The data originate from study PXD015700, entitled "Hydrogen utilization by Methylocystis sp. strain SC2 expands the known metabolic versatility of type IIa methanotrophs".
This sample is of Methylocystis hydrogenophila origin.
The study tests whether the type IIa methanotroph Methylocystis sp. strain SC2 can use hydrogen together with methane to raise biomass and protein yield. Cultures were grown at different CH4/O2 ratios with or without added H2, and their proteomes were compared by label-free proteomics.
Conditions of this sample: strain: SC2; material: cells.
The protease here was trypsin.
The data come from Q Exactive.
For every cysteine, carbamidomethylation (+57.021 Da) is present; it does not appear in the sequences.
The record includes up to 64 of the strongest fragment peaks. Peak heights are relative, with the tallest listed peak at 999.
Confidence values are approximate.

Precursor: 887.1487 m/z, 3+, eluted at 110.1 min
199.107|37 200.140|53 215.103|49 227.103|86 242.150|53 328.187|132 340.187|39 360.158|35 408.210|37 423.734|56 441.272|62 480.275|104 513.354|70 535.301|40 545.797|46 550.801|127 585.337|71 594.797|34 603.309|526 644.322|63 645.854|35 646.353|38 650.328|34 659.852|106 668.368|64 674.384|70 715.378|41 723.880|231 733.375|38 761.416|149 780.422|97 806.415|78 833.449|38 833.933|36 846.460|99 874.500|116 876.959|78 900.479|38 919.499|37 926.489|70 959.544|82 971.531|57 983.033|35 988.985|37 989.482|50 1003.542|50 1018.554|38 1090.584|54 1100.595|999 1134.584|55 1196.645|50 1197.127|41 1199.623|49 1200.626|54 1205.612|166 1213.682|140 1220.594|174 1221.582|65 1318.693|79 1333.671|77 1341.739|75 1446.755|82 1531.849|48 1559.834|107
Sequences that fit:
#1 NHRPDLILMDIQLPEISGLEVTR, probability 99%
Precursor mass error: +3.0 ppm; Intensity explained: 69%; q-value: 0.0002; Residues the ladder does not order: N1-R3, P4-L6, G18-R23
Assignments: 1100.595 y10, 603.309 b10++, 723.880 b12++, 1205.612 b10, 761.416 y7, 1213.682 y11, 550.801 y10++, 874.500 y8, 1559.834 b13, 659.852 b11++, 480.275 b8++, 846.460 b7, 780.422 b13++, 227.103 int(PE), 959.544 b8, 1446.755 b12, 1318.693 b11, 1341.739 y12, 674.384 y6, 423.734 b7++, 1134.584 b20-NH3++, 1090.584 b9, 242.150 int(IQ), 1003.542 y9, 1196.645 y11-NH3, 1531.849 a13, 545.797 b9++, 340.187 int(LPE), 733.375 b6, 408.210 b3, 199.107 int(PE-CO), 360.158 int(LMD), 594.797 b10-NH3++